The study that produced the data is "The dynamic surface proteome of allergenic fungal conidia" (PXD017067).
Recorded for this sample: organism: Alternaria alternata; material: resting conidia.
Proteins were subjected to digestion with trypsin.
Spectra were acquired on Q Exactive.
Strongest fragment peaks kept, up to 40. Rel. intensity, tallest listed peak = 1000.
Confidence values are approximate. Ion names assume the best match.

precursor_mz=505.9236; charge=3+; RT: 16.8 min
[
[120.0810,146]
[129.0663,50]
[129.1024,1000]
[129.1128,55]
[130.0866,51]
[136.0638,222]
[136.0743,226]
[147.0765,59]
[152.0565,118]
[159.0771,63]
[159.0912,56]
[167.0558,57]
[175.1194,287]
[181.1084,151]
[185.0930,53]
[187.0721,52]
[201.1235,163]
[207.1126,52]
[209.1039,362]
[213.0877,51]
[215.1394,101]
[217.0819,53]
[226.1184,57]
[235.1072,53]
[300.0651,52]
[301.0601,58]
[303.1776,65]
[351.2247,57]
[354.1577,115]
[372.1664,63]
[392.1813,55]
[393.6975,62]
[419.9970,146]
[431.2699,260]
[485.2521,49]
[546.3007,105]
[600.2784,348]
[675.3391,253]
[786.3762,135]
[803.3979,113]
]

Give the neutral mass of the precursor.
1514.749 Da, from (m/z − 1.00728) × 3.

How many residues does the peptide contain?
It contains 12 residues.

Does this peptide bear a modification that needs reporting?
Modifications to report: none.

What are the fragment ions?
129.1128 immonium R, 136.0743 immonium Y, 175.1194 y1, 181.1084 a2, 207.1126 int. AY-CO, 209.1039 b2, 235.1072 int. AY, 303.1776 y2, 354.1577 b3-H2O, 372.1664 b3, 392.1813 int. YLD, 431.2699 y3, 485.2521 b4, 546.3007 y4, 600.2784 b5, 675.3391 y5, 786.3762 y6-NH3, 803.3979 y6

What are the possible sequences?
HAYLDIQEDKQR
Confidence in the match: confident